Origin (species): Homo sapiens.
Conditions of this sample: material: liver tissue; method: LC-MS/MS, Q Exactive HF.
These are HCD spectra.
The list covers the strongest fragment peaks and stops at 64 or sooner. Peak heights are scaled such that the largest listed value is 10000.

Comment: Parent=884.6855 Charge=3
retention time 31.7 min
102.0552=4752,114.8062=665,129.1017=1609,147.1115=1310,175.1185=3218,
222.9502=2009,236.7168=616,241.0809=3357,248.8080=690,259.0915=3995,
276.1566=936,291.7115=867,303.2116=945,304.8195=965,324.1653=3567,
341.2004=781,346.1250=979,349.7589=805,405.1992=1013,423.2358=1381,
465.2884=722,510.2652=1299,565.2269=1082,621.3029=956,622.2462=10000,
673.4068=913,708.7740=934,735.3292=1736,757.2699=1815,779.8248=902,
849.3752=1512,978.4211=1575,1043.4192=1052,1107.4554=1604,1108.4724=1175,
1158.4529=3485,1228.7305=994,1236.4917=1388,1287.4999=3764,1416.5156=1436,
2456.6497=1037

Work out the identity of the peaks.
{"147.1115": "y1", "276.1566": "y2", "405.1992": "y3", "565.2269": "y4", "622.2462": "y5", "735.3292": "y6", "849.3752": "y7", "978.4211": "y8", "1107.4554": "y9", "1236.4917": "y10", "324.1653": "b3", "423.2358": "b4", "510.2652": "b5", "1043.4192": "b10", "1158.4529": "b11", "1287.4999": "b12", "1416.5156": "b13", "708.7740": "b13++", "129.1017": "y1-H2O", "621.3029": "b6-H2O", "241.0809": "int(EE-H2O)", "259.0915": "int(EE)", "102.0552": "imm. E"}

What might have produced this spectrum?
  SVHVSESSDDDEEEEENIGC(+57.02)EEK (prob. 0.99)

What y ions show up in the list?
y1, y2, y3, y4, y5, y6, y7, y8, y9 and y10.